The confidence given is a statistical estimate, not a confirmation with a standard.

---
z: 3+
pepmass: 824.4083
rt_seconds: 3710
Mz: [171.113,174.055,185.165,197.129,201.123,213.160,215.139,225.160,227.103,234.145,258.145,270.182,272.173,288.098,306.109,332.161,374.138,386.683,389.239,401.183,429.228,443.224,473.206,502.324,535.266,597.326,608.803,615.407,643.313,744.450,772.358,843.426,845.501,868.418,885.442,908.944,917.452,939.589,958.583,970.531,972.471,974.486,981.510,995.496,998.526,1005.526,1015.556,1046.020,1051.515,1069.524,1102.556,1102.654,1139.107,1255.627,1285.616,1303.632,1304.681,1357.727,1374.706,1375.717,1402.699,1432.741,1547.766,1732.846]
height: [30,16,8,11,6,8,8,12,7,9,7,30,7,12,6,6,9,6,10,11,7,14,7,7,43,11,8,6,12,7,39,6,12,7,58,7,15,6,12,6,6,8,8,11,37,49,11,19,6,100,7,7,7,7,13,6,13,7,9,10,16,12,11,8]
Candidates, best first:
1. QRGDLSDLIW(diox)SVPEM(ox)VSYLSK, probability 90%
Mods: dioxidation on W10 and oxidation on M15; Calculated mass: 2470.2050 Da; Share of listed intensity explained: 61%; Bond coverage: 10 of 20; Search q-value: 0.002; Protein: FAA hydrolase family protein (H16_A0361, Q0KEQ9); Location: 171-191; Observed mass: 2470.203 Da; Residues the ladder does not order: Q1-D7, M15-V16, S17-L19, S20-K21
Explained peaks: {"y2": 234.145, "y5": 597.326, "y7": 843.426, "y8": 972.471, "y9": 1069.524, "y9²⁺": 535.266, "y11": 1255.627, "b7": 772.358, "b7²⁺": 386.683, "b8": 885.442, "b8²⁺": 443.224, "b9": 998.526, "b10²⁺": 608.803, "b11": 1303.632, "b12": 1402.699, "y9-CH4SO": 1005.526, "y9-H2O": 1051.515, "b8-NH3": 868.418, "b9-NH3": 981.510, "b11-H2O": 1285.616, "b11-H2O²⁺": 643.313, "a9": 970.531, "a12": 1374.706, "internal VP": 197.129, "internal LS": 201.123, "internal PE": 227.103, "internal W(diox)S-H2O": 288.098, "internal W(diox)S": 306.109, "internal IW(diox)": 332.161, "internal PEM(ox)": 374.138, "internal VPEM(ox)": 473.206, "a12+i": 1375.717}

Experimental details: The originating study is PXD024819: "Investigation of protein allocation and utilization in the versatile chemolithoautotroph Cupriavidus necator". Sample origin: Cupriavidus necator H16. Sample details: strain: H16 (DSM 428); genome: GCA_000009285.2; material: whole cells; setting: chemostat steady state; medium: minimal medium, ammonium limitation (fructose carbon source); dilution rate: 0.25 per hour. Proteolysis was carried out with trypsin. Instrument = Q Exactive HF; fragmentation = HCD.